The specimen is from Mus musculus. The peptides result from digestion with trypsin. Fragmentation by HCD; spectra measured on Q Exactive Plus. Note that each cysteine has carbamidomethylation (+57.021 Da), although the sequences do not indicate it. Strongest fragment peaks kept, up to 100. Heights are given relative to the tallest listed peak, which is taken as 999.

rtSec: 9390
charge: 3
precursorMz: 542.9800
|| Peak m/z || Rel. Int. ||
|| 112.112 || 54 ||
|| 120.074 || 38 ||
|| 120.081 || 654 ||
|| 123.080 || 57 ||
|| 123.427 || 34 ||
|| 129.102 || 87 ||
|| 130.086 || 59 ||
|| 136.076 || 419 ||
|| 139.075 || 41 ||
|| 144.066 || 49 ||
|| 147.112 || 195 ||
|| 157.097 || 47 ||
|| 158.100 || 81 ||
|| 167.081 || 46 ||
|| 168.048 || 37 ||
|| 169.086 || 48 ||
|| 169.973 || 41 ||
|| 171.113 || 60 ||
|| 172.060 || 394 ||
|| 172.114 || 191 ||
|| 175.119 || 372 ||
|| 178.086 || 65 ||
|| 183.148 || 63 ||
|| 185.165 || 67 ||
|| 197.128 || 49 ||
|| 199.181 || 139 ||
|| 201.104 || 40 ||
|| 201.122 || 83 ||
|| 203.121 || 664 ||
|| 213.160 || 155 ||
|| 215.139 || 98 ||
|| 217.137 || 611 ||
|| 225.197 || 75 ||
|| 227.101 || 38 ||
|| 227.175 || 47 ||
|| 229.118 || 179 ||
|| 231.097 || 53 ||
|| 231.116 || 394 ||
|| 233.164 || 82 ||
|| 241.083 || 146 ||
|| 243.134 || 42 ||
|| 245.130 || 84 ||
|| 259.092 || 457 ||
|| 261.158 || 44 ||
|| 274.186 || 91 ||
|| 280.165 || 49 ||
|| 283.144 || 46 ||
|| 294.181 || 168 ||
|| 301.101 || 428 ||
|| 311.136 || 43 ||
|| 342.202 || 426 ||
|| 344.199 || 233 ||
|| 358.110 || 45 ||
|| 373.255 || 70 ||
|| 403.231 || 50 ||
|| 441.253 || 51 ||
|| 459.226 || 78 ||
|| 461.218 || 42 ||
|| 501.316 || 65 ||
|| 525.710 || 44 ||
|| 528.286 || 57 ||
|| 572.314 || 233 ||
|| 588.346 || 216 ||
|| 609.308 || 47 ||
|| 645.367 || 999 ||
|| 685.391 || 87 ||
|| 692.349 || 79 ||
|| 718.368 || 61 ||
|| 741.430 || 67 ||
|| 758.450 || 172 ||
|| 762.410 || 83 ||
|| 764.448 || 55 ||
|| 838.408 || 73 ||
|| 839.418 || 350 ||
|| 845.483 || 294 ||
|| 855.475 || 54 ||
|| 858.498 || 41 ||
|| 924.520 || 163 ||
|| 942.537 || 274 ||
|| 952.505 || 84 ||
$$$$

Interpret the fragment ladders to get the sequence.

The precursor at m/z 542.9800 with charge 3+ has a neutral mass of 1625.918 Da.

From a start of water plus a proton (19.018), the y ions read from the C-terminal end:
y1 175.119: +156.101 = R
y2 274.186: +99.067 = V
y3 373.255: +99.069 = V
y4 501.316: +128.061 = Q
y5 588.346: +87.030 = S
y6 645.367: +57.021 = G
y7 758.450: +113.083 = L/I
y8 845.483: +87.033 = S
y9 942.537: +97.054 = P
What is left from the last y ion to MH+: 684.39 = a stretch of undetermined residues

Starting from a proton (1.007), the b series reads from the N-terminus:
b2 231.116: +230.109 = a gap that could be E + T, or M + V
b3 344.199: +113.083 = L/I
b5 572.314: +228.115 = a gap that could be D + L/I, or E + V
b6 685.391: +113.077 = L/I

Together the steps give <230.109>L<228.115>LPSLGSQVVR, with each open stretch written as its mass. Leu and Ile weigh the same, so both are written L.

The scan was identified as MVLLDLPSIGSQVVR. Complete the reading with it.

Gap 230.109 -> MV (230.109)
Gap 228.115 -> LD (228.111)
Total: 1625.917 Da calculated, 1625.918 Da from the precursor.

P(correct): 99%
Labelled peaks:
175.119: y(1)
274.186: y(2)
373.255: y(3)
501.316: y(4)
588.346: y(5)
645.367: y(6)
758.450: y(7)
845.483: y(8)
942.537: y(9)
231.116: b(2)
344.199: b(3)
572.314: b(5)
685.391: b(6)
741.430: y(7)-17
924.520: y(9)-18
203.121: a(2)
342.202: internal-LLD